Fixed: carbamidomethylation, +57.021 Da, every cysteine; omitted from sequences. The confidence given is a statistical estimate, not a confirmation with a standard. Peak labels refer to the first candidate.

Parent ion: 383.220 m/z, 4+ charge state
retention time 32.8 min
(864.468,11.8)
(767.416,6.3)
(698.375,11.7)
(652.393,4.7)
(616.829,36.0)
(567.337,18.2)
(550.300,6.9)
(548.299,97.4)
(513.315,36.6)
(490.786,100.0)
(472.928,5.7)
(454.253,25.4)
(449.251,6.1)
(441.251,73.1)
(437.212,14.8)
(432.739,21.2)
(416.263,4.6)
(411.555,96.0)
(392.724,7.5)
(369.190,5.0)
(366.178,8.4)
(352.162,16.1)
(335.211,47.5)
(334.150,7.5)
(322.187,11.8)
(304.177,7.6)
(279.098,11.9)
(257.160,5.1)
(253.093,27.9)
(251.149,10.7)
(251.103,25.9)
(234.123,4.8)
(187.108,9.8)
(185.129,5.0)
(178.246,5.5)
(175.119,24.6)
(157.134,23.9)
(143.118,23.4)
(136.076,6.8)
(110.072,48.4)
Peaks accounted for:
- 110.072: H immonium
- 157.134: a2
- 175.119: y1
- 185.129: b2
- 251.149: LH internal
- 253.093: HD internal
- 257.160: y5++
- 322.187: ALH internal
- 335.211: y6++
- 352.162: HDV internal
- 366.178: LHD internal
- 369.190: PDR internal
- 392.724: y7++
- 411.555: y11+++
- 416.263: y4
- 432.739: y8-NH3++
- 437.212: ALHD internal
- 441.251: y8++
- 449.251: y12+++
- 472.928: y13+++
- 490.786: y9++
- 513.315: y5
- 548.299: y10++
- 550.300: b5
- 616.829: y11++
- 652.393: y6-NH3
- 767.416: y7-NH3
- 864.468: y8-NH3
Proposed sequence: IALHDVPDRPGIAR 99%
Chemical formula: C67H112N22O19
Matched intensity: 83%
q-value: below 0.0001
Residues whose order the peaks leave open: G11-A13

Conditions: Species sampled: Moorella thermoacetica ATCC 39073. Sample conditions: strain: ATCC 39073. Digestion was done with trypsin. Acquired on Orbitrap Fusion Lumos with HCD.